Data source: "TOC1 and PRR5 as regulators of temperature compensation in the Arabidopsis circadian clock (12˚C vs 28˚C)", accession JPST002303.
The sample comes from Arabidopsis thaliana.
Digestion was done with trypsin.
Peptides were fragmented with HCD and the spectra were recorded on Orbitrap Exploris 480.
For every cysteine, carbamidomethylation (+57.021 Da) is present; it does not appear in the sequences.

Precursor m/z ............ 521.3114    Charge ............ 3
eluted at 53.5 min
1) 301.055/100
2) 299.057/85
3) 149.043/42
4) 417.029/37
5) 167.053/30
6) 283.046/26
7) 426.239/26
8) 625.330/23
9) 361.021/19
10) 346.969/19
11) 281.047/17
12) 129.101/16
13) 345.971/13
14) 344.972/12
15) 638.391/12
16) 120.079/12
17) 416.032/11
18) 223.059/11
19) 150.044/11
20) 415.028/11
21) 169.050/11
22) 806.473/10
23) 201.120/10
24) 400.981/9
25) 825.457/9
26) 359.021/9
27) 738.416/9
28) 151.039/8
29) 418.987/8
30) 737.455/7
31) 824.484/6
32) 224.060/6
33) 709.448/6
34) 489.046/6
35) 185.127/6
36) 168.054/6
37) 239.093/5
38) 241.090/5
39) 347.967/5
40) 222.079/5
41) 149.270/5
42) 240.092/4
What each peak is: 426.239 = y4, 625.330 = y6, 738.416 = y7, 825.457 = y8, 638.391 = b6, 737.455 = b7, 824.484 = b8, 806.473 = b8-H2O
ID: IRIPTGVSIAQPGPR (strong, 90%)
PTMs: none
Calculated monoisotopic mass: 1560.9100 Da
Error: +1.5 ppm
Matched intensity: 15%
Cleavages seen: 5 of 14
Stretches of unproven order: I1-G6, A10-Q11, P12-R15